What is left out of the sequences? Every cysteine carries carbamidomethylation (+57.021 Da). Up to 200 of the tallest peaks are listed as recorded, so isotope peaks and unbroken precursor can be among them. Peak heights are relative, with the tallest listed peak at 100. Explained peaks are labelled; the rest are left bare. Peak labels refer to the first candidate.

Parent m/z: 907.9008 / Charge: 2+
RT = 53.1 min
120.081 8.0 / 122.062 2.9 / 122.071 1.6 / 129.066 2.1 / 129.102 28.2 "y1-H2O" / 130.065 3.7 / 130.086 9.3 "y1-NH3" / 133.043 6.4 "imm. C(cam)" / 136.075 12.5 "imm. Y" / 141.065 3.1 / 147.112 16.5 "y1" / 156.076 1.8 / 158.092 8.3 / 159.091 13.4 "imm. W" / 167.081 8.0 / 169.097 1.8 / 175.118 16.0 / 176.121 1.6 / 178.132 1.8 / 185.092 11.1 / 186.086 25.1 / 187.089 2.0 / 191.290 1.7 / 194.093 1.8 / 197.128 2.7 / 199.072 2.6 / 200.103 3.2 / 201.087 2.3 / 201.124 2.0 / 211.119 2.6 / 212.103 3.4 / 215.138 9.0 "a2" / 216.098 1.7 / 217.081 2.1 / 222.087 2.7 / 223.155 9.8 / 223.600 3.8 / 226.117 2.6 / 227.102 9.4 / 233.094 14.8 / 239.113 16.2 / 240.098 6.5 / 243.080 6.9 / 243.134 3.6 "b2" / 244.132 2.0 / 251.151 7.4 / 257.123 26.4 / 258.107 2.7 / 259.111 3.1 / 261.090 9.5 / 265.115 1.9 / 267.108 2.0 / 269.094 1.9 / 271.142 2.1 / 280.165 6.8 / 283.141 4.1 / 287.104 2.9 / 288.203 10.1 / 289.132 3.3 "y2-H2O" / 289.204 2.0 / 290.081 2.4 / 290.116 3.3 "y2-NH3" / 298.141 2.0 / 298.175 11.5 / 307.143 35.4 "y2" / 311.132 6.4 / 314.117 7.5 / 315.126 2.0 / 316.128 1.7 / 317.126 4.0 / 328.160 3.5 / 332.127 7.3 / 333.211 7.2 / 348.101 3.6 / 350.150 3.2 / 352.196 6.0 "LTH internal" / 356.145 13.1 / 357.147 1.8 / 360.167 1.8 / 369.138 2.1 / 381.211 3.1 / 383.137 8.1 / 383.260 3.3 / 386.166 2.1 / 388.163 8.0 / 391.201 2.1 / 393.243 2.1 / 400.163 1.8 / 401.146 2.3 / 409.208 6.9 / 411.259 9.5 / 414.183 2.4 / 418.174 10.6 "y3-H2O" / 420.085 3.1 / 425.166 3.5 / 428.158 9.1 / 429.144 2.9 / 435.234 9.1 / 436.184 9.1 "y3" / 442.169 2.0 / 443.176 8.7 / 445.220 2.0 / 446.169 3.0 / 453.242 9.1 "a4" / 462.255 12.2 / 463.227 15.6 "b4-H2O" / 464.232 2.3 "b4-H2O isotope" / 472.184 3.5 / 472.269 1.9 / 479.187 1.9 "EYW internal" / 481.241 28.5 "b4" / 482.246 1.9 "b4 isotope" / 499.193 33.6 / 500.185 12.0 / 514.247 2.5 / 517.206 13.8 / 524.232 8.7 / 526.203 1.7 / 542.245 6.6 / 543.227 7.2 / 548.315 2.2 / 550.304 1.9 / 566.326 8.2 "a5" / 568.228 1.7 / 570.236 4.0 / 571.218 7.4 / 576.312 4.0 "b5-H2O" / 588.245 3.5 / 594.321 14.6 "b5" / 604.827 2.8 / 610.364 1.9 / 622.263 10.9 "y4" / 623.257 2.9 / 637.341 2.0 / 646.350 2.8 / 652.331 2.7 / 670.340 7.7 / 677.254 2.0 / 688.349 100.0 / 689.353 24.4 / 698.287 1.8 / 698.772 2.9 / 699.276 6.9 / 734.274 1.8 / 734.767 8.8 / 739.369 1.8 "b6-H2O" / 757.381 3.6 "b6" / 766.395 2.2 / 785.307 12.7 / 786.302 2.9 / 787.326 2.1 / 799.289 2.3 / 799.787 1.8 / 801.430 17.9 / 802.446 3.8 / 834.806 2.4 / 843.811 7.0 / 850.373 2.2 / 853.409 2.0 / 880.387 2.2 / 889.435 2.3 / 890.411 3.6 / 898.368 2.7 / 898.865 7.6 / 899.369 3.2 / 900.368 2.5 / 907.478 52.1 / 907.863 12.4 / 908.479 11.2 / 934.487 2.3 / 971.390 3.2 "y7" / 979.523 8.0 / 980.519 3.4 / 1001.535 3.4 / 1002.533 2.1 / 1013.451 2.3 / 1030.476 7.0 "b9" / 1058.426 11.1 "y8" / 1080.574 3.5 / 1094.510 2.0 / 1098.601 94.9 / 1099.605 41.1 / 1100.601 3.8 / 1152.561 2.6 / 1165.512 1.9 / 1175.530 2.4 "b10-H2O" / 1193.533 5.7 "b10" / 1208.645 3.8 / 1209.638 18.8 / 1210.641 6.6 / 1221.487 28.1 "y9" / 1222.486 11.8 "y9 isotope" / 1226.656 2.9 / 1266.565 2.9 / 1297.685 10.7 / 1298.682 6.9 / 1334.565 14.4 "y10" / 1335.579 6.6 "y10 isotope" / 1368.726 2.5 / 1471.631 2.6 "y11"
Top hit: ELTHIYSGEYWECK
ID confidence: confident, 99%
Formula: C82H115N19O26S
Precursor error: -6.1 ppm
Bonds covered: 11 of 13
Protein match: Oxysterol-binding protein 1 (Osbp, Q3B7Z2)
Organism: Mus musculus
Probable second peptide in the scan: EMANAAQPSLLPEESVK (2+, m/z 907.45): 261.09 = b2; 332.13 = b3; 333.21 = y3; 446.17 = b4; 462.26 = y4; 517.21 = b5; 588.25 = b6; 688.35 = y6; 801.43 = y7; 1098.60 = y10; 1226.66 = y11; 1368.73 = y13

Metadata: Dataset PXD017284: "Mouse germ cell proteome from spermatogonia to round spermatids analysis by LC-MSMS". Origin (species): Mus musculus. Sample details: material: male germ cells; fraction: fraction 1. Peptides were generated by digestion with trypsin. The peptide ions were fragmented by HCD; the mass spectrometer was Q Exactive HF.